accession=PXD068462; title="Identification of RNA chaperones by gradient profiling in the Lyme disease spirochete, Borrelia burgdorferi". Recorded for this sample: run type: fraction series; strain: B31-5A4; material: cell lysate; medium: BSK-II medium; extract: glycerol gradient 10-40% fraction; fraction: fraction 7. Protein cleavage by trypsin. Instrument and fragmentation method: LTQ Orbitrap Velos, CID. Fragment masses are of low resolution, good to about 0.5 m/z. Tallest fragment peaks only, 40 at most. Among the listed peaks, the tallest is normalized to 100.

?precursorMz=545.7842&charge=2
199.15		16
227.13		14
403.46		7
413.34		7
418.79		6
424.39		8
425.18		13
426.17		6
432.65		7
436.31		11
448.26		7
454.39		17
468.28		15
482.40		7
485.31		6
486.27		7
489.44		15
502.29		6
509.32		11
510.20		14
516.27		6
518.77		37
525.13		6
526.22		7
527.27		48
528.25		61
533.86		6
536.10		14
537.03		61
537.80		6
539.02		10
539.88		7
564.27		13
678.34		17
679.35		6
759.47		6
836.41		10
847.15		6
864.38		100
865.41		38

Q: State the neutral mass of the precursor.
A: 1089.554 Da, which is the difference m/z − 1.00728 multiplied by 2.

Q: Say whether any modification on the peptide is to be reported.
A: No, none to report.

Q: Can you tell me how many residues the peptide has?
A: Residues: 10.

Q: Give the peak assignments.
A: 436.31 [y3 +FNR] | 564.27 [y5 +GA] | 678.34 [y6 +N] | 864.38 [y8 +GE] | 432.65 [y8²⁺] | 489.44 [y9²⁺ +I] | 227.13 [b2 +LI] | 413.34 [b4 +GE] | 527.27 [b5 +N] | 509.32 [b5-H2O] | 510.20 [b5-NH3] | 199.15 [a2] | 537.03 [p-H2O²⁺] | 679.35 [y6 isotope] | 865.41 [y8 isotope]

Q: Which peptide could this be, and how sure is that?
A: LIGENGAFNR
Confidence in the match: very high, 99%